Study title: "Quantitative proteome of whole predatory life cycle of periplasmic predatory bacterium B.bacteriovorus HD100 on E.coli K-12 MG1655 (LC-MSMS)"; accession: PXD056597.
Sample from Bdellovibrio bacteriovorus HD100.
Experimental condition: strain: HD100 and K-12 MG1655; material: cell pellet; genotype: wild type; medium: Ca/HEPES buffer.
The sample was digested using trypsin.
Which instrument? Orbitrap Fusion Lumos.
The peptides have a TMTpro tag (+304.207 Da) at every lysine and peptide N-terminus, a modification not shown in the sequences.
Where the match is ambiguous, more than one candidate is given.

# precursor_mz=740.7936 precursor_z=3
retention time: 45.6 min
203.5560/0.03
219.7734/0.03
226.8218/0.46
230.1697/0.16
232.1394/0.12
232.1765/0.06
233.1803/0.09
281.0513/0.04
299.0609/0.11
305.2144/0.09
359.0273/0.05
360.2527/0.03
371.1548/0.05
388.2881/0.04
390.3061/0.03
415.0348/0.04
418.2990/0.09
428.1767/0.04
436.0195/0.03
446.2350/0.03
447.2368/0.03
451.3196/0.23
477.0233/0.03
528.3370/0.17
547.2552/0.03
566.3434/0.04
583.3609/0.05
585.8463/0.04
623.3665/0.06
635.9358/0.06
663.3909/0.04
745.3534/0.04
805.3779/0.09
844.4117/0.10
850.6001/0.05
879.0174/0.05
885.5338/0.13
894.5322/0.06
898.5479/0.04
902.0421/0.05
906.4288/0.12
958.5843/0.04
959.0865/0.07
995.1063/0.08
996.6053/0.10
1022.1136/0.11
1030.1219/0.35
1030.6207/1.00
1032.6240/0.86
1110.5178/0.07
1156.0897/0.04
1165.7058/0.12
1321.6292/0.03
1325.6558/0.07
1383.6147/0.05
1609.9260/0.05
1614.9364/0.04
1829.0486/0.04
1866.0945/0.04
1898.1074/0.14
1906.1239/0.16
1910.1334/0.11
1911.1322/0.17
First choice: LKAEDKGDK (very strong)
Calculated mass: 2219.3632 Da | Intensity explained: 17% | Bonds covered: 7 of 8 | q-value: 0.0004 | Organism: Bdellovibrio bacteriovorus
Assignments:
whole tag 305.2144
a1 390.3061
b1 418.2990
y1 451.3196
y4^2+ 528.3370
y2 566.3434
b5^2+ 583.3609
y5^2+ 585.8463
y3 623.3665
b2 850.6001
b8^2+ 885.5338
y8^2+ 902.0421
b5 1165.7058